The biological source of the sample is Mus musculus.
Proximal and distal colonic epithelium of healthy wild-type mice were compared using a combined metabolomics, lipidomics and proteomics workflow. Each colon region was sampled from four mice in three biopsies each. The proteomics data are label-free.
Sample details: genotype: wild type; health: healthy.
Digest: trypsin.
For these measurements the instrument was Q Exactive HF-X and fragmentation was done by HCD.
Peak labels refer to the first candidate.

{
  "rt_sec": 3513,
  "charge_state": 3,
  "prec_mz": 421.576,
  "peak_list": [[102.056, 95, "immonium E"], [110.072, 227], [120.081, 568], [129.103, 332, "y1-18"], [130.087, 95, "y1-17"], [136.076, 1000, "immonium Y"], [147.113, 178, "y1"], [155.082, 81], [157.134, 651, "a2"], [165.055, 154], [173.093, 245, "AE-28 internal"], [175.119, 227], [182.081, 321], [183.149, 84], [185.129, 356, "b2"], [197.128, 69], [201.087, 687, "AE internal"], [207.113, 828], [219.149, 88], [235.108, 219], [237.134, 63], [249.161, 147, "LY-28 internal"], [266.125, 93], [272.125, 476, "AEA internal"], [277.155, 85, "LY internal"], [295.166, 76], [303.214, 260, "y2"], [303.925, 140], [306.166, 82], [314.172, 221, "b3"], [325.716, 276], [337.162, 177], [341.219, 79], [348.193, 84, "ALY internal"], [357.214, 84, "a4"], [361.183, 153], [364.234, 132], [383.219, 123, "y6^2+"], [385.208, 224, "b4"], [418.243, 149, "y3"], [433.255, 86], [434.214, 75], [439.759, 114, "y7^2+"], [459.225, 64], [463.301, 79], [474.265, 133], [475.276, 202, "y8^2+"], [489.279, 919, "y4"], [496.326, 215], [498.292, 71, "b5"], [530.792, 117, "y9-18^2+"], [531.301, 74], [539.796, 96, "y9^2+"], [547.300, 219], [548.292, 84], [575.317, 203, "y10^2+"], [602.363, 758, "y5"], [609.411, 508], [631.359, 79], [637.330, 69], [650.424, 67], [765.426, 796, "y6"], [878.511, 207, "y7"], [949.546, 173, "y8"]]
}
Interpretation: LAEALYIADRK
Probability: 99%
PTMs: none | Chemical formula: C57H95N15O17 | Explained intensity: 61% | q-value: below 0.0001 | Observed mass: 1261.706 Da